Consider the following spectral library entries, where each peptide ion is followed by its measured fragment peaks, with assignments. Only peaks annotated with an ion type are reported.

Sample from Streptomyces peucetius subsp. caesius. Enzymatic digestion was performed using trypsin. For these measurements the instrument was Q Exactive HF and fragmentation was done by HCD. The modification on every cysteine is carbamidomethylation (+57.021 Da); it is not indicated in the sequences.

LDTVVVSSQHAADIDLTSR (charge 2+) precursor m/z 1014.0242
229.118 234 b2
312.156 334 b3-H2O
316.149 151 int(DTV)
330.166 489 b3
411.222 516 b4-H2O
415.220 281 int(DTVV)
429.236 342 b4
476.285 642 y4
500.305 176 a5
510.292 162 b5-H2O
528.304 262 b5
591.312 122 y5
704.393 459 y6
799.903 155 y15++
819.417 268 y7
890.444 353 y8
961.490 425 y9
1098.545 529 y10
1313.628 339 y12
1323.629 150 b13
1400.682 999 y13
1499.741 713 y14
1598.801 298 y15
P(correct): 99%

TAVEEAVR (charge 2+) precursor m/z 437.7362
72.081 999 V immonium
74.061 172 a1
84.045 180 E-H2O immonium
145.097 770 a2
158.092 74 y1-NH3
173.092 575 b2
175.120 216 y1
272.165 57 b3
345.225 143 y3
474.267 256 y4
603.311 431 y5
702.381 327 y6
P(correct): 98%

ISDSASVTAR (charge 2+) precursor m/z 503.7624
72.081 65 V immonium
86.097 999 L/I immonium
112.087 34 R-NH3 immonium
159.077 29 int(SA)
173.092 52 int(TA)
173.128 190 a2
175.120 161 y1
201.123 109 b2
246.157 35 y2
316.148 29 b3
347.204 40 y3
533.302 166 y5
604.341 134 y6
691.378 171 y7
806.399 205 y8
893.435 180 y9
P(correct): 99%

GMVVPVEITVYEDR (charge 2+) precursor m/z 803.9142
136.076 26 Y immonium
158.093 15 y1-NH3
161.075 175 a2
169.134 196 int(VP-CO)
171.149 68 int(VV-CO)
175.119 162 y1
189.069 586 b2
197.129 147 int(VP)
199.144 17 int(VV)
201.123 21 int(TV)
288.138 663 b3
290.147 80 y2
326.172 155 int(PVE)
359.212 28 a4
387.208 27 b4
419.191 14 y3
425.239 26 int(VPVE)
439.256 43 int(PVEI)
540.304 18 int(PVEIT)
582.252 47 y4
610.813 40 y10++
681.319 40 y5
782.368 131 y6
895.454 107 y7
1024.494 180 y8
1123.563 59 y9
1202.605 26 y10-H2O
1203.601 26 y10-NH3
1220.617 999 y10
P(correct): 99%

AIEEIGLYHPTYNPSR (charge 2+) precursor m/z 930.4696
157.134 320 a2
175.119 80 y1
185.129 261 b2
241.083 59 int(EE-H2O)
243.135 30 int(IE)
259.092 163 int(EE)
273.136 57 int(YH-CO)
301.129 51 int(YH)
314.171 163 b3
342.179 56 y3-NH3
354.166 48 int(IEE-H2O)
359.203 121 y3
372.176 81 int(IEE)
415.217 60 a4
443.214 228 b4
456.223 38 y4-NH3
471.237 40 int(GLYH)
473.247 87 y4
477.235 35 y8-H2O++
595.310 39 b6-H2O
613.316 121 b6
636.308 43 y5
652.820 106 y11++
709.365 80 y12++
726.401 76 b7
737.355 62 y6
764.883 30 y13-H2O++
816.400 54 y7-H2O
817.387 36 y7-NH3
834.411 999 y7
838.408 77 y14++
889.477 61 b8
971.471 483 y8
998.529 66 a9
1026.531 101 b9
1134.529 321 y9
1247.614 115 y10
1287.617 42 y11-NH3
1304.639 567 y11
1417.721 134 y12
1546.764 49 y13
1675.805 42 y14
1676.815 56 y14 M+1
P(correct): 99%

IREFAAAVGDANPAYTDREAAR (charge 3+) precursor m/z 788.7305
175.119 719 y1
253.166 386 b2-NH3
270.194 158 b2
301.672 983 y5++
317.193 260 y3
575.284 223 y10++
667.827 999 y12++
759.417 267 b7
783.063 162 prec-NH3+++
858.486 157 b8
874.428 136 y17++
909.949 135 y18++
964.456 283 y8-NH3
1030.531 823 b10
1048.003 152 y20++
1048.498 213 y20++ M+1
1051.491 260 b20-NH3++
1052.512 135 y9
1101.585 193 b11
1132.541 245 y10-NH3
1215.605 311 b12
1762.850 215 b17
P(correct): 99%